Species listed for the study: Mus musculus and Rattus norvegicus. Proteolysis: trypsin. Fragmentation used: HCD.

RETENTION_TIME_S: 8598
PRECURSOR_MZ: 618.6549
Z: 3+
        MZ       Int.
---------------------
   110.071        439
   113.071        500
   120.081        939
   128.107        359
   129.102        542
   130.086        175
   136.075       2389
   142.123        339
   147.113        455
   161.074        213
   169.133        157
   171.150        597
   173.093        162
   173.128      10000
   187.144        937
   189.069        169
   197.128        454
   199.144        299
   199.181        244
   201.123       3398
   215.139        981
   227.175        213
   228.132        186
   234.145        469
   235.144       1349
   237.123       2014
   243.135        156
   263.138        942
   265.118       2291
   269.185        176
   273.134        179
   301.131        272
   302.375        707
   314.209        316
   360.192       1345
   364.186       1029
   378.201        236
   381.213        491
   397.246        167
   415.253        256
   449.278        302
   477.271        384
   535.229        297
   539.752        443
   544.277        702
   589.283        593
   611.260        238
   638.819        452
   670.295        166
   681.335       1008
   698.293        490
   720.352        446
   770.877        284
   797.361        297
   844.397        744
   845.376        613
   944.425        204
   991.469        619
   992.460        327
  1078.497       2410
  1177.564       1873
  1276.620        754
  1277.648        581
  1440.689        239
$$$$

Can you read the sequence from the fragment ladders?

Charge 3+ and m/z 618.6549 put the neutral mass of the precursor at 1852.943 Da.

The y ions, taken from the C-terminus, build up from water plus a proton (19.018):
y1 147.113: +128.095 = K
y2 234.145: +87.032 = S
y3 381.213: +147.068 = F
y4 544.277: +163.064 = Y
y5 681.335: +137.058 = H
y6 844.397: +163.062 = Y
y7 991.469: +147.072 = F
y8 1078.497: +87.028 = S
y9 1177.564: +99.067 = V
Taking the last y ion from MH+ leaves 676.39 = an open gap

b series | from N-terminus | start H+ (1.007):
b2 201.123: +200.116 = possibly L/I + S, or T + V (order not shown)
b3 314.209: +113.086 = L/I
b4 415.253: +101.044 = T

The complement of y 1177.564 lies 262.14 from b 415.253: possibly V + Y (order not shown)

Combined: <200.116>LT<262.14>VSFYHYFSK. These steps give only the mass of each gap. L = Leu or Ile.

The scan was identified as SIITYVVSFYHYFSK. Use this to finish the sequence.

- SI: calculated 200.116, observed 200.116
- YV: calculated 262.132, observed 262.14
Calculated mass 1852.940 Da; observed 1852.943 Da.

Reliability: 0.99
Annotation:
m/z 110.071: imm H
m/z 120.081: imm F
m/z 129.102: y(1)-H2O
m/z 130.086: y(1)-NH3
m/z 136.075: imm Y
m/z 147.113: y(1)
m/z 171.150: VV-CO internal
m/z 173.128: a(2)
m/z 187.144: IT-CO internal
m/z 197.128: IT-H2O internal
m/z 199.144: VV internal
m/z 199.181: II-CO internal
m/z 201.123: b(2)
m/z 215.139: IT internal
m/z 227.175: II internal
m/z 234.145: y(2)
m/z 235.144: YV-CO internal
m/z 237.123: TY-CO internal
m/z 263.138: YV internal
m/z 265.118: TY internal
m/z 273.134: YH-CO internal
m/z 301.131: YH internal
m/z 314.209: b(3)
m/z 360.192: ITY-H2O internal
m/z 364.186: y(3)-NH3
m/z 378.201: ITY internal
m/z 381.213: y(3)
m/z 397.246: b(4)-H2O
m/z 415.253: b(4)
m/z 477.271: ITYV internal
m/z 535.229: SFYH internal
m/z 539.752: y(8)++
m/z 544.277: y(4)
m/z 589.283: y(9)++
m/z 611.260: FYHY internal
m/z 638.819: y(10)++
m/z 681.335: y(5)
m/z 720.352: y(11)++
m/z 770.877: y(12)++
m/z 844.397: y(6)
m/z 991.469: y(7)
m/z 992.460: y(7) isotope
m/z 1078.497: y(8)
m/z 1177.564: y(9)